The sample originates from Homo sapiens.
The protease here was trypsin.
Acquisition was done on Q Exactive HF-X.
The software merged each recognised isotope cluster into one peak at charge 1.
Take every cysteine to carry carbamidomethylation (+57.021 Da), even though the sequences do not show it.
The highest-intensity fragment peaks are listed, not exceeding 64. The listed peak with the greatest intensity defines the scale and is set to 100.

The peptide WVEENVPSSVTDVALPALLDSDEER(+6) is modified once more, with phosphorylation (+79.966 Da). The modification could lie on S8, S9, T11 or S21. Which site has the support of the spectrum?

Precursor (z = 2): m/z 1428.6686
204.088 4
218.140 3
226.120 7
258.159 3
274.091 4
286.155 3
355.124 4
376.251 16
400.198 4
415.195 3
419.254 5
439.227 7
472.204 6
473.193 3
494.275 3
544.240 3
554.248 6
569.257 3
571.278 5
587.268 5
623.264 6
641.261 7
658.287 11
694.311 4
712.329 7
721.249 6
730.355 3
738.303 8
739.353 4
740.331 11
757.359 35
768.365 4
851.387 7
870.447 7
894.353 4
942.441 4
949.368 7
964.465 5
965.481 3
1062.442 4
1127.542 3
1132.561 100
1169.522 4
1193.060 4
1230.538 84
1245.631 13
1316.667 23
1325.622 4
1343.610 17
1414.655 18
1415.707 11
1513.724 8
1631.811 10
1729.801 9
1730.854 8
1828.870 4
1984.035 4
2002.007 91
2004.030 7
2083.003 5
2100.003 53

It is on S21, making the peptide WVEENVPSSVTDVALPALLDS(ph)DEER(+6). With the modification on S21 there is a fit to y10 at 1230.538, b12 at 1343.610 and y12 at 1414.655; with it on T11 there is not. Checked against y10 at 1230.538, b12 at 1343.610 and y12 at 1414.655: S21 fits, no fit for S9. Checked against y10 at 1230.538, b12 at 1343.610 and y12 at 1414.655: S21 fits, no fit for S8.

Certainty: 0.99
What each peak is: 439.227 [y3], 554.248 [y4], 721.249 [y5], 949.368 [y7], 1062.442 [y8], 1230.538 [y10], 1414.655 [y12], 1729.801 [y15], 1828.870 [y16], 2100.003 [y19], 286.155 [b2], 415.195 [b3], 544.240 [b4], 658.287 [b5], 757.359 [b6], 1127.542 [b10], 1343.610 [b12], 1513.724 [b14], 623.264 [y5-H3PO4], 738.303 [y6-H3PO4], 851.387 [y7-H3PO4], 964.465 [y8-H3PO4], 1132.561 [y10-H3PO4], 1245.631 [y11-H3PO4], 1316.667 [y12-H3PO4], 1631.811 [y15-H3PO4], 2002.007 [y19-H3PO4], 641.261 [b5-NH3], 739.353 [b6-H2O], 740.331 [b6-NH3], 1325.622 [b12-H2O], 2004.030 [b19-NH3], 258.159 [a2], 472.204 [internal-VEEN], 587.268 [internal-PSSVTD]